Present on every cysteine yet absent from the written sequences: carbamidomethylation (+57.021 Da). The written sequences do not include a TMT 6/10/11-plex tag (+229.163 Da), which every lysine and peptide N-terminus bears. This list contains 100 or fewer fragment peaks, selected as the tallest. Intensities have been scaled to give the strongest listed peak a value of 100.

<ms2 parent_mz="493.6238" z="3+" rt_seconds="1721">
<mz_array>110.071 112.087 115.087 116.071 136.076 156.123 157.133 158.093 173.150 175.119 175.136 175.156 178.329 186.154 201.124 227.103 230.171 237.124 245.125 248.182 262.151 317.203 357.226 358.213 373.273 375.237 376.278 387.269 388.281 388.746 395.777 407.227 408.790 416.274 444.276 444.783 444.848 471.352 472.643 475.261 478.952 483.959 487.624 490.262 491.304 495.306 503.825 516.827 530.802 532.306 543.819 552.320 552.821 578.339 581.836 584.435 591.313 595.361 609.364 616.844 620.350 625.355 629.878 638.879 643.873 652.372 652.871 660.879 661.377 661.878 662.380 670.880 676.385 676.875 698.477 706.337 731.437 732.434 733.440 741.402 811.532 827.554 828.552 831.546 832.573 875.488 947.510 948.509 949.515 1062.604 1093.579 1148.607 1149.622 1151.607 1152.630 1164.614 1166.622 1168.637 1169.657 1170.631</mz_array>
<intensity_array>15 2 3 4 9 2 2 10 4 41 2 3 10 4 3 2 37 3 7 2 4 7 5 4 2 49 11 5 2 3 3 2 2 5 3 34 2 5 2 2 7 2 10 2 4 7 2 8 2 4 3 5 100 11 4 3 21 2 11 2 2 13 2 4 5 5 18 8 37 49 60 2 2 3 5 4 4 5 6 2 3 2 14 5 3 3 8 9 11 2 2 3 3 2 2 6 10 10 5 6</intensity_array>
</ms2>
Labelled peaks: 175.119 [y1 +R] | 262.151 [y2 +S] | 375.237 [y3 +L] | 490.262 [y4 +D] | 591.313 [y5 +T] | 706.337 [y6 +D] | 532.306 [y7 2+ +K] | 581.836 [y8 2+ +V] | 317.203 [b1 +S] | 416.274 [b2 +V] | 387.269 [b3 2+ +K] | 444.783 [b4 2+ +D] | 495.306 [b5 2+ +T] | 552.821 [b6 2+ +D] | 609.364 [b7 2+ +L] | 652.871 [b8 2+ +S] | 158.093 [y1-NH3] | 245.125 [y2-NH3] | 357.226 [y3-H2O] | 358.213 [y3-NH3] | 237.124 [y4-NH3 2+] | 543.819 [b6-H2O 2+] | 643.873 [b8-H2O 2+] | 388.281 [a2] | 487.624 [precursor-H2O 3+] | 201.124 [internal LS] | 112.087 [imm R-NH3] | 230.171 [tag ion]
Best candidate: SVKDTDLSR
Probability correct: 0.99
Formula: C57[13C]8H113N15[15N]2O21
Calculated mass: 1477.8506 Da
Intensity explained: 46%
Protein: Ribosome quality control complex subunit NEMF (NEMF, O60524)
Stretches of unproven order: none

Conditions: The sample was prepared from Homo sapiens. The study tests whether reduced nicotinamide mononucleotide (NMNH) raises NAD+ and NADH more strongly than NMN and how it affects glycolysis, the TCA cycle and cell growth. Proteomics of human cultured cells treated with NMNH or control used TMT sixplex labelling, so each run holds a mix of conditions, apparently split into HPLC fractions. The digesting enzyme was trypsin. Acquisition: HCD on Orbitrap Fusion Lumos.